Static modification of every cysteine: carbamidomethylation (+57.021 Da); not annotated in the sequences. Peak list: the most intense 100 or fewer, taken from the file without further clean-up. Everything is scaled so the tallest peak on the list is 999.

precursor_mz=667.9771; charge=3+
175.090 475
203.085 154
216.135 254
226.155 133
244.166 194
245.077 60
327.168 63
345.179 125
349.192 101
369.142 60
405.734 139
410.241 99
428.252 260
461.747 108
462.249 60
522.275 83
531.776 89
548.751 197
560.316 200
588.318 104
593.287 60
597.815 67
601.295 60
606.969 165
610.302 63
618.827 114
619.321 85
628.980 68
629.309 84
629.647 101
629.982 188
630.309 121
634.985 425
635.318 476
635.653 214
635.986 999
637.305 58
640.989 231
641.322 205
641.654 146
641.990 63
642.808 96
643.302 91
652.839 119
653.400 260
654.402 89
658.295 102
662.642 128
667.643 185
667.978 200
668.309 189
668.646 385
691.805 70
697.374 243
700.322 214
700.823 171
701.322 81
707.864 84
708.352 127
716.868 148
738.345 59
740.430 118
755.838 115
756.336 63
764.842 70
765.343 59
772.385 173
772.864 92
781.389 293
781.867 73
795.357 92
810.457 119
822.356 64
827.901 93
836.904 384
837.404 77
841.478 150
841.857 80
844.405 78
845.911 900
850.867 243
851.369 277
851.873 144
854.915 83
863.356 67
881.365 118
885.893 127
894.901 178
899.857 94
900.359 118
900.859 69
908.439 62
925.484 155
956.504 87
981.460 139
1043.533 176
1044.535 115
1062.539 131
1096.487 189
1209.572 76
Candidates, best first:
1. ESTPVGSHITM[+15.9949]VSADDPDK	0.45
Measured neutral mass: 2000.909 Da
Ions assigned:
b7: 658.295
b8: 795.357
b9: 908.439
b15++: 764.842
b16++: 822.356
b15-H2O++: 755.838
b15-H2O++ M+1: 756.336
b15++ M+1: 765.343

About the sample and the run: The sample was prepared from Mus musculus. Recorded for this sample: strain: C57; material: sensorimotor cortex homogenate; treatment: alpha-synuclein preformed fibrils; time: 3 months post-injection; extract: phosphopeptide enrichment (PolyMAC). Digestion enzyme: trypsin. Instrument: Orbitrap Fusion Lumos, HCD.